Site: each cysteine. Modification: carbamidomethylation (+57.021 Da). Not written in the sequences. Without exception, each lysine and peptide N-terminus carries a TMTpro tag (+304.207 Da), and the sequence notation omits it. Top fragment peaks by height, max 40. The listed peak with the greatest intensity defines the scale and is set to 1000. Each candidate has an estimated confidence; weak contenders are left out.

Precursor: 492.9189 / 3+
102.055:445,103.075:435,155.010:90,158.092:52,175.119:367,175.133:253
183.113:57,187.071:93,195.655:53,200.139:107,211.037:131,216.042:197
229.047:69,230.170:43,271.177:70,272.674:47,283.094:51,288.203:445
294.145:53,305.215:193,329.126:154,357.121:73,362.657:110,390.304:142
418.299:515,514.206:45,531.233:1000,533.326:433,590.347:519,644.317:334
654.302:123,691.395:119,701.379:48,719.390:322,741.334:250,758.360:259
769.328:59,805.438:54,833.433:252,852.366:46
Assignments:
102.055 imm E
158.092 y1-NH3
175.119 y1
187.071 internal GE
216.042 imm Y(ph)
271.177 y2-NH3
288.203 y2
305.215 tag ion
329.126 internal IY(+79.97)-CO
357.121 internal IY(+79.97)
390.304 a1
418.299 b1
514.206 y3-NH3
531.233 y3
533.326 b2
590.347 b3
644.317 y4
691.395 a4
701.379 b4-H2O
719.390 b4
741.334 y5-NH3
758.360 y5
805.438 a5
833.433 b5
Shortlist:
#1 LDGENIY(+79.97)IR	confident, 99%
Formula: C56[13C]7H103N14[15N]2O22P; Precursor error: +0.2 ppm; Backbone bonds with an ion: 8 of 8; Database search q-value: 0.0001; Source protein: Protein 4.1 (EPB41, P11171); Organism: Homo sapiens

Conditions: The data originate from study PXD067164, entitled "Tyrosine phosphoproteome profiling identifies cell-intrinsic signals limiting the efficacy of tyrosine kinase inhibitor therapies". Sample from Homo sapiens. Tyrosine phosphoproteome profiling of tyrosine kinase-driven non-small cell lung cancer cell lines that are tolerant or sensitive to genotype-matched kinase inhibitors (MET, ALK, EGFR), comparing basal and inhibitor-treated phosphotyrosine signaling. Each run is one TMTpro multiplex combining several cell lines and treatment conditions for one driver kinase. Protease: trypsin. The instrument in this experiment was Orbitrap Exploris 480; ions were fragmented by HCD.